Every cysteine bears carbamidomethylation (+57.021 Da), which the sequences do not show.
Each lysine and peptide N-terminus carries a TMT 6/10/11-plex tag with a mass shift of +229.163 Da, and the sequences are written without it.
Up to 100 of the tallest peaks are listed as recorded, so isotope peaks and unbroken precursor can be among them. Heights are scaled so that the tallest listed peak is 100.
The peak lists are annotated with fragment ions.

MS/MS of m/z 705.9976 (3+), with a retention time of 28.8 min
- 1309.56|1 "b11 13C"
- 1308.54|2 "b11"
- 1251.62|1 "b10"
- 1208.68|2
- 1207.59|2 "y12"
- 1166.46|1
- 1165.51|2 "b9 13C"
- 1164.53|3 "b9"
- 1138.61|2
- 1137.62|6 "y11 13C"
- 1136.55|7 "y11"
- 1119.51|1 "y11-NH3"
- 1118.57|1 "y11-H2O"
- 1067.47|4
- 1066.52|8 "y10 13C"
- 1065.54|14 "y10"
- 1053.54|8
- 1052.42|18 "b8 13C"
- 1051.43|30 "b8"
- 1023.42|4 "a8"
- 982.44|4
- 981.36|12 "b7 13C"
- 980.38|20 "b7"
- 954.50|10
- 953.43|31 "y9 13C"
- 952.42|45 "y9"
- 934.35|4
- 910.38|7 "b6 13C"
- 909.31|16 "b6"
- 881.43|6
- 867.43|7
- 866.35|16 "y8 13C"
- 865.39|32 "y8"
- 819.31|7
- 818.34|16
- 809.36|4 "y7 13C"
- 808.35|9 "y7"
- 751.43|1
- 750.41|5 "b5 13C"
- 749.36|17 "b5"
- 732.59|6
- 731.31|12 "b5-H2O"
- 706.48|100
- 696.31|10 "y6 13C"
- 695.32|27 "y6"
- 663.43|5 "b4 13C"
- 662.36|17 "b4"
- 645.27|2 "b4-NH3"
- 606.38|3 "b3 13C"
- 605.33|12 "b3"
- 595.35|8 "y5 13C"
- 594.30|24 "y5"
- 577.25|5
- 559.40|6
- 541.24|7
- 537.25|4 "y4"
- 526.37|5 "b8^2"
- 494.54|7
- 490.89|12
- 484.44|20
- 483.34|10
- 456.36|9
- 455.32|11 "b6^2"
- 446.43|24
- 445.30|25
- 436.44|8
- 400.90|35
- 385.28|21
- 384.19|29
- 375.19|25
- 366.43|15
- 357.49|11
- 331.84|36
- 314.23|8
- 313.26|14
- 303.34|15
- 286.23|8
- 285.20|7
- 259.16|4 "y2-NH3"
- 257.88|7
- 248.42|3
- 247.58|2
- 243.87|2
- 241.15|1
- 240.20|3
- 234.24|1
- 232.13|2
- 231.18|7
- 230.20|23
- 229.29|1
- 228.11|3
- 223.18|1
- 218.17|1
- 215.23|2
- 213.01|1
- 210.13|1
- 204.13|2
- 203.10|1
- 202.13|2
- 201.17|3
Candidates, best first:
* SCQGSCAALSGLTGCTTR - very high, 99%
PTMs: only the fixed ones
Formula: C79[13C]4H143N26[15N]O31S3
Monoisotopic mass: 2114.9710 Da
Cleavages seen: 12 of 17
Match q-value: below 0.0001
Species: Mus musculus
Precursor neutral mass: 2114.971 Da
Order taken from the database: S1-Q3, C15-R18

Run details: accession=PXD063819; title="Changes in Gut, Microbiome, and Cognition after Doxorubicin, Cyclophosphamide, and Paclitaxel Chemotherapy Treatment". Organism: Mus musculus. Digested with trypsin. Acquisition was done on Orbitrap Eclipse. Low-resolution MS/MS; allow 0.5 m/z on fragment masses.